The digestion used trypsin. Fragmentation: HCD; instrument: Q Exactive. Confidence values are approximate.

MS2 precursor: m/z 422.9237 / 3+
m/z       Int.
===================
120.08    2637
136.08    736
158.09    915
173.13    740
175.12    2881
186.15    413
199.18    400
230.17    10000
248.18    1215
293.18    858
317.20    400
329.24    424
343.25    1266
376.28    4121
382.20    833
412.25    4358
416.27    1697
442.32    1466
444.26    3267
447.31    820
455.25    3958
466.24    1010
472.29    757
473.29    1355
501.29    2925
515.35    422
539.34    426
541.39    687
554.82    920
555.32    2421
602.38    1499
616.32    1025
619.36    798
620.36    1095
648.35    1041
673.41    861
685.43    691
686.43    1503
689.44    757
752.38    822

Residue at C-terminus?
Lysine (K).

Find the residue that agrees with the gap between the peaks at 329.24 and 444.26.
The spacing of 115.02 matches aspartate (D), whose residue mass is 115.03.

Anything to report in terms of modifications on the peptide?
Yes, it has a TMT 6/10/11-plex tag on the N-terminus and a TMT 6/10/11-plex tag on K7.

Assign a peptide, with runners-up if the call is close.
* [TMT6plex]-VDGFSRK[TMT6plex], probability 95%

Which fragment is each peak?
ion	m/z
y1	376.28
y5++	412.25
b1	329.24
b2	444.26
b3	501.29
b4	648.35
y2-NH3	515.35
y3-NH3	602.38
a2	416.27
a3	473.29
a4	620.36
Imm-F	120.08
whole tag	230.17

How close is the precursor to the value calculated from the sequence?
Using the theoretical m/z of 422.9239, one obtains an error of -0.4 ppm.